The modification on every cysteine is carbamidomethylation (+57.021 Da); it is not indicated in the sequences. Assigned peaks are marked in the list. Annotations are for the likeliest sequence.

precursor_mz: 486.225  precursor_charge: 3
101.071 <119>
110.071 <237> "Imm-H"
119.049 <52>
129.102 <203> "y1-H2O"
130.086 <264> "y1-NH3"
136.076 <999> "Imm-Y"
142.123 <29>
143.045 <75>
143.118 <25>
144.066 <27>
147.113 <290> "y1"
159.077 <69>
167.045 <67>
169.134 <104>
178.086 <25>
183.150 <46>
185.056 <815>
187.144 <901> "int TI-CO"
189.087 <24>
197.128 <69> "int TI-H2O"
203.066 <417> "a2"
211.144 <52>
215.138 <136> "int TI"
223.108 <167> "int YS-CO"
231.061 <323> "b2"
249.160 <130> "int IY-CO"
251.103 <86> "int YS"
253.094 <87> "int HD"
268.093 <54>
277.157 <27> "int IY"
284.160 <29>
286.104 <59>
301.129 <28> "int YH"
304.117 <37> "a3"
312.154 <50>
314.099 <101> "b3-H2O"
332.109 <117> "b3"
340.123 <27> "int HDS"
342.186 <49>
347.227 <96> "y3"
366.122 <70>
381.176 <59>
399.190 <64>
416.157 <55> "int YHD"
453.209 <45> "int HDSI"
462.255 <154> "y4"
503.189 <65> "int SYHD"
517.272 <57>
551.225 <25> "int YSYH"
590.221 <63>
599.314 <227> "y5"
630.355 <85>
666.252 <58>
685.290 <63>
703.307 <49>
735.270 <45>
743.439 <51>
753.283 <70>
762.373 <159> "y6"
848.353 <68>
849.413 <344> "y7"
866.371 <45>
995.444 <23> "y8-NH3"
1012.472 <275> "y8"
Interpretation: DDTIYSYHDSIK
Confidence: near certain
Modified residues: none; Chemical formula: C64H93N15O24; Explained intensity: 70%; Observed mass: 1455.653 Da

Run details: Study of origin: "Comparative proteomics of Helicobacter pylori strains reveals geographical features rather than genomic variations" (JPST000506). Proteins were subjected to digestion with trypsin.